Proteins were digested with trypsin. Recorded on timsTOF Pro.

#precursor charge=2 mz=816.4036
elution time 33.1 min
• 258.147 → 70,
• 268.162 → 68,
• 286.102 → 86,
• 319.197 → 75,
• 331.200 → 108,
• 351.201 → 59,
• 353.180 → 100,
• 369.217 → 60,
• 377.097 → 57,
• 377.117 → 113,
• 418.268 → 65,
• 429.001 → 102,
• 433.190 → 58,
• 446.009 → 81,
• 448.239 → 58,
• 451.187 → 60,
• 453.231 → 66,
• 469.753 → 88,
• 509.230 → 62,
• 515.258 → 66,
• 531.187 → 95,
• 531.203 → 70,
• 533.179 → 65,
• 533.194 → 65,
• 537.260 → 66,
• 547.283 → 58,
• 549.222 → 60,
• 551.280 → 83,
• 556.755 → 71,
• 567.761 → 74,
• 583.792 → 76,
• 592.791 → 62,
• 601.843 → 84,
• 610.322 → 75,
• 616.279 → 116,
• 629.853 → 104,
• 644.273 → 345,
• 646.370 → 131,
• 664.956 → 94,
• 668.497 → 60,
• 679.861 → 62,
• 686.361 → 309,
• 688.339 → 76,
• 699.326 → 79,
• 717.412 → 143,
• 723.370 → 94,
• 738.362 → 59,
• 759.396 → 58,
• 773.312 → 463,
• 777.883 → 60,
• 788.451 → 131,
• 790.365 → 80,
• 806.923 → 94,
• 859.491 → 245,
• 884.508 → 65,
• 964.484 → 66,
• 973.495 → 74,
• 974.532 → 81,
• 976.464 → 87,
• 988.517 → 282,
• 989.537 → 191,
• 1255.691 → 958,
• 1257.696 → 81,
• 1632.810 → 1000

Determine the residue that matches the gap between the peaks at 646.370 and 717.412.
The match is alanine (A): gap 71.042, residue mass 71.037.

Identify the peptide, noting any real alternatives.
TC[Carbamidomethyl]DPGIEAAAVEVTAK (99%)

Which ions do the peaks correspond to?
y3 = 319.197 | b3 = 377.117 | y4 = 418.268 | b5 = 531.187 | a6 = 616.279 | b6 = 644.273 | y6 = 646.370 | y7 = 717.412 | b7 = 773.312 | y8 = 788.451 | y9 = 859.491 | y10 = 988.517 | y13 = 1255.691

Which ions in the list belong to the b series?
b3, b5, b6 and b7.